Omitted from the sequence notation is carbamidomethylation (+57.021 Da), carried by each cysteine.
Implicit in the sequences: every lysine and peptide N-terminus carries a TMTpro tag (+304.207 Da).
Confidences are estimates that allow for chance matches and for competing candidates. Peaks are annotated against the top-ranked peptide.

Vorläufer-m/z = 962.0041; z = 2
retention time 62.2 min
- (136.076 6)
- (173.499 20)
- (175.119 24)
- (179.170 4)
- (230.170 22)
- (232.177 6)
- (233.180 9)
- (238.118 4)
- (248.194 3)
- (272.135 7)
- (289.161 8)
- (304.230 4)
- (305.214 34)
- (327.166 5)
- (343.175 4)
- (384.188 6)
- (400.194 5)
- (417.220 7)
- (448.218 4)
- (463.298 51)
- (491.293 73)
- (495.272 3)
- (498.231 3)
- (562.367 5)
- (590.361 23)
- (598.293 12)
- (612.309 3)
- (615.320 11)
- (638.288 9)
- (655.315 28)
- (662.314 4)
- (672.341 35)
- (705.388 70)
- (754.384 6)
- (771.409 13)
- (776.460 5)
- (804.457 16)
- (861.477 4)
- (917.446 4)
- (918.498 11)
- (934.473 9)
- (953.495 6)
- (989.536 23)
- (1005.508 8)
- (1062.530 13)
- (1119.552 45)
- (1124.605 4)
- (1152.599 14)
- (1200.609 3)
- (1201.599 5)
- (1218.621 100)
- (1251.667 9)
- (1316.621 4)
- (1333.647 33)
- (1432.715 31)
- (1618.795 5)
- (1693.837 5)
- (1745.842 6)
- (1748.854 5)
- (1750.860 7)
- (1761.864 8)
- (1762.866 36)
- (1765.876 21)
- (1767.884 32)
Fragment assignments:
175.119	y1 +R
289.161	y2 +N
417.220	y3 +Q
615.320	y5 +PT
672.341	y6 +G
771.409	y7 +V
934.473	y8 +Y
1005.508	y9 +A
1062.530	y10 +G
1119.552	y11 +G
1218.621	y12 +V
1333.647	y13 +D
1432.715	y14 +V
491.293	b1 +W
590.361	b2 +V
705.388	b3 +D
804.457	b4 +V
861.477	b5 +G
918.498	b6 +G
989.536	b7 +A
1152.599	b8 +Y
1251.667	b9 +V
272.135	y2-17
400.194	y3-17
598.293	y5-17
655.315	y6-17
754.384	y7-17
917.446	y8-17
1200.609	y12-18
1201.599	y12-17
1316.621	y13-17
463.298	a1
562.367	a2
776.460	a4
1124.605	a8
953.495	p-17^2+
327.166	int. PTQ
384.188	int. GPTQ
136.076	imm Y
305.214	tag ion
Proposed peptide: WVDVGGAYVGPTQNR
Assignment confidence: almost certain
Modifications: only the fixed ones
Formula: C80[13C]7H132N22[15N]2O25
Calculated monoisotopic mass: 1921.9971 Da
Precursor error: -1.8 ppm
Explained intensity: 77%
Backbone bonds with an ion: 13 of 14
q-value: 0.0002
Species: Rattus norvegicus
Precursor neutral mass: 1921.994 Da

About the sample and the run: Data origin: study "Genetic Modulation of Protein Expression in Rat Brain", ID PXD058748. The sample analysed here came from Rattus norvegicus. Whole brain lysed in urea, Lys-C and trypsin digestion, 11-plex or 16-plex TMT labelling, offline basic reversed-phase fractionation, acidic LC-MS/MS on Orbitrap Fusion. Peptides were produced with trypsin as the protease. For these measurements the instrument was Orbitrap Fusion and fragmentation was done by HCD.